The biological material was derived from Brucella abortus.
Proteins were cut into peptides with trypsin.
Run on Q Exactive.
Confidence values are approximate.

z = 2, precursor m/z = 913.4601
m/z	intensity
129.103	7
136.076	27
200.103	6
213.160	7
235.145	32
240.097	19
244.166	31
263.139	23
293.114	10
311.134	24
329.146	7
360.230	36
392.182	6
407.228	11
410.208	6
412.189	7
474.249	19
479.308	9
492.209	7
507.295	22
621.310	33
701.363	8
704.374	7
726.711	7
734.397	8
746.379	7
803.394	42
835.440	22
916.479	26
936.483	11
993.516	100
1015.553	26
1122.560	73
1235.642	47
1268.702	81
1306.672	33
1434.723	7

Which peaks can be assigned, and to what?
474.249 [y4]; 621.310 [y5 +F]; 734.397 [y6 +L]; 835.440 [y7 +T]; 936.483 [y8 +T]; 993.516 [y9 +G]; 1122.560 [y10 +E]; 1235.642 [y11 +L]; 1306.672 [y12 +A]; 1434.723 [y13 +Q]; 263.139 [b2 +VY]; 392.182 [b3 +E]; 704.374 [b6 +QAL]; 235.145 [a2]; 200.103 [internal QA]; 293.114 [internal YE]; 311.134 [internal EQA-H2O]; 329.146 [internal EQA]; 492.209 [internal YEQA]; 136.076 [Y immonium]

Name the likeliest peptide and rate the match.
VYEQALEGTTLFGNQR, almost certain, 99%

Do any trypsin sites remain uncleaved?
No missed cleavages.